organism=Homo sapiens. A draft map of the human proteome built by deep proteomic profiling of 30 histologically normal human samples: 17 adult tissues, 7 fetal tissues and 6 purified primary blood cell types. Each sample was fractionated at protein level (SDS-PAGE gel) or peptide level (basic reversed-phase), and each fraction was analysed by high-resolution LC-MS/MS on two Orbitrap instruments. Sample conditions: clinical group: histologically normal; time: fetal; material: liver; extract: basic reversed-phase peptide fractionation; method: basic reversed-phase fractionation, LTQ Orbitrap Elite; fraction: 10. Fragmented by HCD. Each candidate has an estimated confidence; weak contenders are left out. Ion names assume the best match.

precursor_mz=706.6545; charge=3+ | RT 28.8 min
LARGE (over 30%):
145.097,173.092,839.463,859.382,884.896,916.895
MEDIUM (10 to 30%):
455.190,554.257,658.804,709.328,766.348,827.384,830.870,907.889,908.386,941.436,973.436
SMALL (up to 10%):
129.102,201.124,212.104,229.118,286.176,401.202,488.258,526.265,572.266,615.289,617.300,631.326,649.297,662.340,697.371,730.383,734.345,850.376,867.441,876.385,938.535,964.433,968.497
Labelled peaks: {"488.258": "y_4", "617.300": "y_5", "730.383": "y_6", "867.441": "y_7", "968.497": "y_8", "615.289": "y_10 2+", "658.804": "y_11 2+", "709.328": "y_12 2+", "766.348": "y_13 2+", "830.870": "y_14 2+", "859.382": "y_15 2+", "916.895": "y_16 2+", "973.436": "y_17 2+", "649.297": "y_17 3+", "173.092": "b_2", "286.176": "b_3", "401.202": "b_4", "734.345": "y_13-CH4SO 2+", "827.384": "y_15-CH4SO 2+", "850.376": "y_15-H2O 2+", "884.896": "y_16-CH4SO 2+", "907.889": "y_16-H2O 2+", "908.386": "y_16-NH3 2+", "941.436": "y_17-CH4SO 2+", "964.433": "y_17-H2O 2+", "145.097": "a_2", "201.124": "internal-ID-CO", "229.118": "internal-ID"}
First choice: TAIDGENTSNM(ox)THLEAQNR
Estimated confidence: very strong
Mods: oxidation on M11
Calculated monoisotopic mass: 2116.9444 Da
Error: -1.3 ppm
Intensity explained: 74%
Cleavages seen: 13 of 18
Protein: PDZ and LIM domain protein 1 (PDLIM1, O00151)
Residues: 51-69
Precursor neutral mass: 2116.942 Da